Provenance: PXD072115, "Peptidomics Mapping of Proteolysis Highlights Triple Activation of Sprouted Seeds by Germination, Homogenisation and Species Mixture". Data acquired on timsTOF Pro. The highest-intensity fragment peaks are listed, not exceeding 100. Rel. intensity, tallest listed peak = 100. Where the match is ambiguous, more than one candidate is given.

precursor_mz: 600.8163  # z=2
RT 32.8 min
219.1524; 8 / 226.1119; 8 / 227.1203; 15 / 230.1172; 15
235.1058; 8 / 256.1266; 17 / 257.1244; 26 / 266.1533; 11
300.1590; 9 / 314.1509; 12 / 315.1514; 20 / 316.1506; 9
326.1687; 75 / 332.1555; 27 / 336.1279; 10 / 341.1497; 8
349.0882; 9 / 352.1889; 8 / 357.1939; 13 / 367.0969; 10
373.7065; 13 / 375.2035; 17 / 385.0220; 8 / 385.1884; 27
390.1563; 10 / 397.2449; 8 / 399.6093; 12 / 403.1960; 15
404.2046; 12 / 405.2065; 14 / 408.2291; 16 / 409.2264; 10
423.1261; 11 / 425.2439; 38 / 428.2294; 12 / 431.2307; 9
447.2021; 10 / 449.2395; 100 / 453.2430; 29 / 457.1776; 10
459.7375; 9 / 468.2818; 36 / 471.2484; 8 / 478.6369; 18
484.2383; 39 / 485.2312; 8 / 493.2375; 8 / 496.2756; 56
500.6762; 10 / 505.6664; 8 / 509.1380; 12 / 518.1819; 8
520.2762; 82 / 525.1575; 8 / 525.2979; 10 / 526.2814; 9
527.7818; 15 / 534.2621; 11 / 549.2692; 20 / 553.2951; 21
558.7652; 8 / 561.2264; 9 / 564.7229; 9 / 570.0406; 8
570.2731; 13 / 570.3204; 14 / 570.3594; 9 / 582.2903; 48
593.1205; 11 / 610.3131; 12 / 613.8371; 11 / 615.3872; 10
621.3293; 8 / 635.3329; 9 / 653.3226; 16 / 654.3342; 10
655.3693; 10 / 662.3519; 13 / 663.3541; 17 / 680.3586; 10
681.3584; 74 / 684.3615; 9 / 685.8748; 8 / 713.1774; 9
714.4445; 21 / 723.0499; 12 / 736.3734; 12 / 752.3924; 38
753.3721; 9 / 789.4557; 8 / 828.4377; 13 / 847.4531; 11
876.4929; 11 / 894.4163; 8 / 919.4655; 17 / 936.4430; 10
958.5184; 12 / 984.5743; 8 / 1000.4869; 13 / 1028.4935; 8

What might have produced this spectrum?
AGQPVEVAPSFV (prob. 99%)

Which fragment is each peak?
449.2395 [y4], 520.2762 [y5], 326.1687 [int PVE], 681.3584 [b7], 496.2756 [int PVEVA], 582.2903 [b6], 752.3924 [b8], 453.2430 [b5], 257.1244 [b3], 663.3541 [b7-H2O], 919.4655 [b10-NH3], 403.1960 [int APSF], 847.4531 [y8], 431.2307 [y4-H2O], 352.1889 [y3]